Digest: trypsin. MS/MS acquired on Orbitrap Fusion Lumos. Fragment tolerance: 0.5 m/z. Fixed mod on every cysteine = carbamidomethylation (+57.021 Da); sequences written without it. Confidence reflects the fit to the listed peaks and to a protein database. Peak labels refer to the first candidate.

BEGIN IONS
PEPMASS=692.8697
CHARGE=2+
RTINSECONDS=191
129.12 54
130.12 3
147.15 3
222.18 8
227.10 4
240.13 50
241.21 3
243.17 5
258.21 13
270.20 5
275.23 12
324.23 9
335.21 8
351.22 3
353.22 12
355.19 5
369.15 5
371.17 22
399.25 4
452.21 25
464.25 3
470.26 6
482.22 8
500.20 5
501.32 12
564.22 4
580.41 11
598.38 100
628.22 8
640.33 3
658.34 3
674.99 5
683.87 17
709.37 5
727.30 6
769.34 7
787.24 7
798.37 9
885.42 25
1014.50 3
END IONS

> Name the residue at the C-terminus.
Lysine, K.

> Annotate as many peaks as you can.
y5 (598.38) | y1-H2O (129.12) | b2-H2O (240.13) | y8 (885.42) | b3 (371.17) | prec-H2O++ (683.87) | b2 (258.21) | y4 (501.32) | y2 (275.23) | b3-H2O (353.22) | y5-H2O (580.41) | y7 (798.37) | y11++ (628.22) | b4-H2O (482.22) | b7 (787.24) | b7-H2O (769.34) | y6 (727.30) | y6-H2O (709.37) | b4 (500.20) | y10++ (564.22) | b6 (658.34) | y1 (147.15) | b6-H2O (640.33) | y9 (1014.50)

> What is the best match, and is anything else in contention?
EKLESAEPPEKK 0.99

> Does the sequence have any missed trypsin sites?
Total missed: 2 (after K2 and K11).

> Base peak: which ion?
The signal at m/z 598.38 is annotated y5: the last 5 residues (PPEKK), charge 1+.

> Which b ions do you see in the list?
b2, b3, b4, b6 and b7.